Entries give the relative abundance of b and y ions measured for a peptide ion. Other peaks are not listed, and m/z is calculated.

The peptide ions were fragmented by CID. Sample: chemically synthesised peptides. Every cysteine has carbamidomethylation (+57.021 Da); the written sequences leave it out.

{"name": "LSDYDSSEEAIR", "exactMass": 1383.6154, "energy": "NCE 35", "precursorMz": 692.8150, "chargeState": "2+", "Mz": [201.123, 288.203, 316.150, 359.240, 479.214, 488.283, 535.243, 592.757, 594.241, 617.325, 636.273, 681.273, 704.357, 768.305, 791.389, 897.347, 906.416, 1026.390, 1069.480, 1097.427, 1184.507, 1210.511, 1271.539], "rel": [3, 9, 16, 15, 12, 23, 3, 11, 40, 23, 15, 8, 37, 6, 77, 9, 100, 10, 34, 10, 52, 20, 11], "ion": ["b2", "y2", "b3", "y3", "b4", "y4", "y9^2+", "y10^2+", "b5", "y5", "y11^2+", "b6", "y6", "b7", "y7", "b8", "y8", "b9", "y9", "b10", "y10", "b11", "y11"]}

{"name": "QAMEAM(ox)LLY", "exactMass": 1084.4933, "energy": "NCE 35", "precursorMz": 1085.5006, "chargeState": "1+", "Mz": [331.143, 408.249, 460.186, 531.223, 555.285, 626.322, 678.259, 755.364, 791.343, 886.405, 904.427, 957.442], "rel": [1, 1, 1, 1, 4, 3, 7, 4, 19, 34, 100, 1], "ion": ["b3", "y3", "b4", "b5", "y4", "y5", "b6", "y6", "b7", "y7", "b8", "y8"]}

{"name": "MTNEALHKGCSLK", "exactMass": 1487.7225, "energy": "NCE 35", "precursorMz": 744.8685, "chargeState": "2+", "Mz": [233.095, 260.197, 347.138, 347.229, 399.184, 415.221, 476.181, 491.742, 507.260, 507.282, 547.218, 564.281, 571.758, 571.803, 615.274, 628.824, 660.302, 671.816, 679.348, 692.376, 797.361, 829.435, 925.456, 942.519, 982.477, 1013.556, 1142.508, 1142.599, 1229.540, 1256.642, 1342.624, 1357.689], "rel": [3, 3, 10, 10, 5, 2, 13, 1, 13, 13, 16, 82, 11, 11, 12, 49, 14, 42, 34, 60, 43, 100, 47, 52, 6, 48, 19, 19, 4, 8, 11, 1], "ion": ["b2", "y2", "b3", "y3", "b7^2+", "y7^2+", "b4", "b9^2+", "y4", "y9^2+", "b5", "y5", "b10^2+", "y10^2+", "b11^2+", "y11^2+", "b6", "b12^2+", "y12^2+", "y6", "b7", "y7", "b8", "y8", "b9", "y9", "b10", "y10", "b11", "y11", "b12", "y12"]}

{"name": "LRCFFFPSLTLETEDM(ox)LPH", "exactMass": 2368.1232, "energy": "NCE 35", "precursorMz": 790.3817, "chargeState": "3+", "Mz": [253.130, 270.192, 289.149, 314.642, 366.214, 379.163, 429.687, 430.223, 436.218, 484.744, 494.208, 513.249, 528.260, 577.292, 584.802, 601.274, 628.276, 635.326, 657.816, 691.868, 701.332, 724.360, 749.858, 756.389, 757.319, 806.913, 823.393, 858.366, 871.428, 871.435, 928.948, 968.481, 970.461, 987.409, 1050.476, 1055.513, 1100.493, 1128.527, 1168.597, 1201.541, 1269.645, 1314.625, 1382.729, 1401.657, 1498.709, 1511.771], "rel": [18, 2, 1, 1, 17, 1, 3, 3, 2, 6, 4, 13, 4, 4, 20, 7, 65, 49, 3, 62, 3, 26, 28, 100, 87, 21, 6, 96, 93, 93, 28, 1, 18, 77, 31, 6, 23, 1, 16, 15, 9, 2, 6, 1, 1, 2], "ion": ["y2", "b2", "b4^2+", "y5^2+", "y3", "y6^2+", "y7^2+", "b3", "b6^2+", "b7^2+", "y8^2+", "y4", "b8^2+", "b4", "b9^2+", "y10^2+", "y5", "b10^2+", "y11^2+", "b11^2+", "y12^2+", "b5", "y13^2+", "b12^2+", "y6", "b13^2+", "y14^2+", "y7", "b6", "b14^2+", "b15^2+", "b7", "y16^2+", "y8", "y17^2+", "b8", "y9", "y18^2+", "b9", "y10", "b10", "y11", "b11", "y12", "y13", "b12"]}

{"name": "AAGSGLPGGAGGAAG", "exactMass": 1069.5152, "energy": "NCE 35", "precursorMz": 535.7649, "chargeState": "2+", "Mz": [200.103, 218.114, 275.135, 287.135, 332.156, 344.156, 403.194, 457.241, 460.215, 517.237, 554.293, 611.315, 614.289, 668.336, 727.373, 739.373, 784.395, 796.395, 853.416, 871.427, 924.453, 928.448, 995.490, 999.485], "rel": [1, 1, 1, 1, 2, 1, 1, 56, 1, 4, 1, 1, 100, 1, 2, 4, 2, 1, 1, 1, 10, 1, 1, 1], "ion": ["b3", "y3", "y4", "b4", "y5", "b5", "y6", "b6", "y7", "y8", "b7", "b8", "y9", "b9", "y10", "b10", "y11", "b11", "b12", "y12", "b13", "y13", "b14", "y14"]}

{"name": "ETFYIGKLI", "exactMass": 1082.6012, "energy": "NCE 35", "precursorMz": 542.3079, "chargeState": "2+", "Mz": [231.098, 245.186, 272.197, 353.729, 373.281, 378.166, 420.219, 427.263, 430.302, 476.761, 541.229, 543.386, 654.313, 706.450, 711.335, 839.430, 853.518, 952.514, 954.566], "rel": [3, 13, 1, 1, 6, 4, 2, 7, 100, 13, 1, 1, 12, 15, 2, 12, 13, 33, 1], "ion": ["b2", "y2", "y5^2+", "y6^2+", "y3", "b3", "b7^2+", "y7^2+", "y4", "b8^2+", "b4", "y5", "b5", "y6", "b6", "b7", "y7", "b8", "y8"]}

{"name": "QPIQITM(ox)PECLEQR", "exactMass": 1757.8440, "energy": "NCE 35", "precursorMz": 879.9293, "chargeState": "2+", "Mz": [303.178, 339.203, 432.220, 466.219, 467.261, 539.736, 545.304, 580.345, 590.260, 681.393, 705.335, 710.832, 767.374, 828.428, 834.377, 925.481, 931.430, 1054.524, 1078.466, 1179.513, 1214.554, 1292.597, 1327.638, 1420.656, 1456.681, 1533.740, 1584.740], "rel": [4, 2, 5, 1, 2, 3, 7, 3, 2, 3, 10, 11, 7, 9, 8, 1, 100, 3, 25, 42, 2, 14, 1, 4, 3, 2, 4], "ion": ["y2", "b3", "y3", "y7^2+", "b4", "y8^2+", "y4", "b5", "y9^2+", "b6", "y5", "y11^2+", "y12^2+", "b7", "y6", "b8", "y7", "b9", "y8", "y9", "b10", "y10", "b11", "y11", "b12", "y12", "b13"]}